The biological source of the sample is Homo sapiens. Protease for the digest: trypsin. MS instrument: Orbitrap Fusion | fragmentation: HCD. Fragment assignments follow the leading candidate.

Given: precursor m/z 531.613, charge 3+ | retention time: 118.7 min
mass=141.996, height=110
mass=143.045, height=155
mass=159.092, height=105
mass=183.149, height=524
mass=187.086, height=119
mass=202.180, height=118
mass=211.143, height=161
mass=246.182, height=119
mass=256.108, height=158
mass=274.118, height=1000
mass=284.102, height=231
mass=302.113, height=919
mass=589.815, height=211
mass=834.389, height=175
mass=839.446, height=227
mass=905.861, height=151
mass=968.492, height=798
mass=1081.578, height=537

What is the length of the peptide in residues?
It has 13 residues.

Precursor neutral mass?
In daltons, 1591.817, from (m/z − 1.00728) × 3.

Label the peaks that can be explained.
159.092 (imm(W)), 183.149 (LP-CO internal), 211.143 (LP internal), 246.182 (y2), 274.118 (a2), 284.102 (b2-H2O), 302.113 (b2), 589.815 (y10 2+), 839.446 (y7), 968.492 (y8), 1081.578 (y9)

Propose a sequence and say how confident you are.
- DWLPLEGWNHVVK 0.99

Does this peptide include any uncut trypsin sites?
No site was missed.

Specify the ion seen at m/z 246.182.
You are looking at y2 at m/z 246.182, which corresponds to the last 2 residues (VK), charge 1+.